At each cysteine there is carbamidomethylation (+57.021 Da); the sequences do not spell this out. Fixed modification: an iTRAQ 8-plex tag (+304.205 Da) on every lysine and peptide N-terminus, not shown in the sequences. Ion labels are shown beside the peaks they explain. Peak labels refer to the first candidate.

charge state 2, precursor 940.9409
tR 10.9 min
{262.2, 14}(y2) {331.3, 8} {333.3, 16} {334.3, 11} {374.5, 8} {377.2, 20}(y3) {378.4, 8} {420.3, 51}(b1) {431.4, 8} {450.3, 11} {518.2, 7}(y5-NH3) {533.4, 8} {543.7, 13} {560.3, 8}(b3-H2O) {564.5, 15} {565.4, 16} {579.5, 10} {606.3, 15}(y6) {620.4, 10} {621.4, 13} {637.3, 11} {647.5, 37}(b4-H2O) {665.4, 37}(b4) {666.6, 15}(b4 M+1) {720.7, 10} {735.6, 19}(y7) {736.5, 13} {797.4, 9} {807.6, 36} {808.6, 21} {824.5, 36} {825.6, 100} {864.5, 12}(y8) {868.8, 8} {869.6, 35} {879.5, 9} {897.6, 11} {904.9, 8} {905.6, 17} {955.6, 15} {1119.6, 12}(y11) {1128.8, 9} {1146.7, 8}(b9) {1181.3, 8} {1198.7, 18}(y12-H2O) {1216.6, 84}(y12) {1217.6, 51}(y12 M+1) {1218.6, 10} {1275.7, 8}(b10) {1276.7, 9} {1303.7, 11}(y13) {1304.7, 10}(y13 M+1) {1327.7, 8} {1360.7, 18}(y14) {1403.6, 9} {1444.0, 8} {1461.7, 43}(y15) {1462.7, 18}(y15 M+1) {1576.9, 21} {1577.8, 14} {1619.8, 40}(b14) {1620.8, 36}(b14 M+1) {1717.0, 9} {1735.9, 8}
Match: DTGSPPASEEATGDSR
Posterior probability: 0.99
Modified residues: only the fixed ones
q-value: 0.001
Source protein: Integrin alpha FG-GAP repeat containing 2 (Itfg2, A0ABK0LWZ2)
Residues whose order the peaks leave open: P6-S8, A11-G13, S15-R16

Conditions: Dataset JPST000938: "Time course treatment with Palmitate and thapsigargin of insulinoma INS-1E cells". Source species: Rattus rattus. Recorded for this sample: material: INS-1E insulinoma cells; strain: INS-1E. enzyme=trypsin. The instrument was LTQ Orbitrap Velos, and the fragmentation method was CID. Low-resolution MS/MS; allow 0.5 m/z on fragment masses.